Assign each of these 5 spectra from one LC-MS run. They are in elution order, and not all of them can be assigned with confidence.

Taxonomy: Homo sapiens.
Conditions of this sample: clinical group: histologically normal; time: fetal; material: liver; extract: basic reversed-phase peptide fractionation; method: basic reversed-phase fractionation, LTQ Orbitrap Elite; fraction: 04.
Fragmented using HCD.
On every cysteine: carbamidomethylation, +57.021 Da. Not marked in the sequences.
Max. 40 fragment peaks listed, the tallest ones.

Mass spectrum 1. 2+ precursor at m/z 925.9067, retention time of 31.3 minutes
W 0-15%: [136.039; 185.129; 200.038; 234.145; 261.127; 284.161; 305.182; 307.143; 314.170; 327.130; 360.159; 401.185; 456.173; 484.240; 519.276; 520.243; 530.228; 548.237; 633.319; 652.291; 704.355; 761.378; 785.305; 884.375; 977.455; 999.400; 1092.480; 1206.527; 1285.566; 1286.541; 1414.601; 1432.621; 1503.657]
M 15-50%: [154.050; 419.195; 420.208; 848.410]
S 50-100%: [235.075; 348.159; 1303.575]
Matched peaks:
234.15 → y2
305.18 → y3
420.21 → y4
519.28 → y5
633.32 → y6
704.36 → y7
761.38 → y8
848.41 → y9
977.46 → y10
1092.48 → y11
1206.53 → y12
1303.58 → y13
652.29 → y13^2
1432.62 → y14
1503.66 → y15
235.08 → b2
348.16 → b3
419.20 → b4
548.24 → b5
1285.57 → y13-H2O
1286.54 → y13-NH3
284.16 → b3-CH4SO
401.19 → b4-H2O
484.24 → b5-CH4SO
530.23 → b5-H2O
520.24 → a5
185.13 → internal-LA
261.13 → internal-M(+15.99)L
314.17 → internal-LAE
327.13 → internal-PND
456.17 → internal-EPND
Peptide candidates:
  SM(+15.99)LAEPNDESGANVDASK (confident)

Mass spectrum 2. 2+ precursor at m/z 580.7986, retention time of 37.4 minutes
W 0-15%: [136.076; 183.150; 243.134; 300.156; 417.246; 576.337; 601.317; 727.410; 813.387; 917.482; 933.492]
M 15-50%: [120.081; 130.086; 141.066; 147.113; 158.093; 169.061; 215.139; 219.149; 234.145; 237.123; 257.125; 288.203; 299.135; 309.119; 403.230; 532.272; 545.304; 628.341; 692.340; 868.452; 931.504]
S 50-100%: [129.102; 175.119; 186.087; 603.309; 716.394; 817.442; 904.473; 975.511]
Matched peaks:
175.12 → y1
403.23 → y3
532.27 → y4
603.31 → y5
716.39 → y6
817.44 → y7
904.47 → y8
975.51 → y9
186.09 → b2
257.13 → b3
169.06 → b2-NH3
158.09 → a2
215.14 → internal-TL
300.16 → internal-AEV
Peptide candidates:
  ANASTLAEVER (confident)

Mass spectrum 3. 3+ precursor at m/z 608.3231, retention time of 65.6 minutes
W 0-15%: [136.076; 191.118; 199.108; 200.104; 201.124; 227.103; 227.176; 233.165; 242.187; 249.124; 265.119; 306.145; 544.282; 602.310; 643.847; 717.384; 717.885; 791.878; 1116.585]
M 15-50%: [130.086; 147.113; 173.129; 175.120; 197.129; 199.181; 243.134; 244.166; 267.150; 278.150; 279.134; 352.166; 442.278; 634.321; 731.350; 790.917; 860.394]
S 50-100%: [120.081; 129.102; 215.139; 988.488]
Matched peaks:
175.12 → y1
442.28 → y4
602.31 → y5
731.35 → y6
860.39 → y7
988.49 → y8
1116.59 → y9
643.85 → y11^2
717.38 → y12^2
790.92 → y13^2
243.13 → b2
215.14 → a2
242.19 → internal-LK
352.17 → internal-FFG
120.08 → Imm-F
717.89 → y12^2 iso1
Peptide candidates:
  LEFFGLKKEECPAVR (confident)

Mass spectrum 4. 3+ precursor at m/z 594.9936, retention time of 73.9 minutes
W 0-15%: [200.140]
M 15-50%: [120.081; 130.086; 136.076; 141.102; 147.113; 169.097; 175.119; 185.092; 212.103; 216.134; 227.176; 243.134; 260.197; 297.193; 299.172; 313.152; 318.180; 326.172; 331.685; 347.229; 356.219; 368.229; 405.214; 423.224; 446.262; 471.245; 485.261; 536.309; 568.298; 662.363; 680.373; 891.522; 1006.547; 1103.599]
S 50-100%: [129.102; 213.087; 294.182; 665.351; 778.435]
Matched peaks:
147.11 → y1
294.18 → y2
423.22 → y3
536.31 → y4
665.35 → y5
778.44 → y6
891.52 → y7
446.26 → y7^2
1006.55 → y8
1103.60 → y9
169.10 → b2
297.19 → b3
368.23 → b4
680.37 → b7
129.10 → y1-H2O
130.09 → y1-NH3
405.21 → y3-H2O
662.36 → b7-H2O
331.69 → b7-H2O^2
141.10 → a2
185.09 → internal-PD-CO
200.14 → internal-AK
212.10 → internal-PN
213.09 → internal-PD
227.18 → internal-IL
243.13 → internal-LE
313.15 → internal-PNT
326.17 → internal-PDI
356.22 → internal-ILE
471.25 → internal-DILE
485.26 → internal-LEIE
568.30 → internal-PDILE
120.08 → Imm-F
Peptide candidates:
  PAKAPNTPDILEIEFK (confident)

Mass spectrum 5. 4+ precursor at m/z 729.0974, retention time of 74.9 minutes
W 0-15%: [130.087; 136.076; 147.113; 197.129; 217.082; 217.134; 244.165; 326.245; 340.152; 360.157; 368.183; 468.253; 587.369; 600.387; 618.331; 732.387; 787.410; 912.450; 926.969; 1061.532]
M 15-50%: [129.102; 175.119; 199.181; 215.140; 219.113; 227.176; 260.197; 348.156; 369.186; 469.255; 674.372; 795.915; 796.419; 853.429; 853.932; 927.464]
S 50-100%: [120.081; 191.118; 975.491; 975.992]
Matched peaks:
147.11 → y1
244.17 → y2
600.39 → y5
674.37 → y11^2
795.92 → y13^2
853.43 → y14^2
926.97 → y15^2
975.49 → y16^2
219.11 → b2
348.16 → b3
129.10 → y1-H2O
130.09 → y1-NH3
787.41 → y13-NH3^2
191.12 → a2
217.08 → internal-DT
360.16 → internal-PFD
120.08 → Imm-F
136.08 → Imm-Y
796.42 → y13^2 iso1
853.93 → y14^2 iso1
927.46 → y15^2 iso1
975.99 → y16^2 iso1
Peptide candidates:
  AFELDTDGNPFDQDIYGREELRSPK with an M+1 precursor (leaning)
  AFELDTDGN(+0.98)PFDQDIYGREELRSPK (doubtful)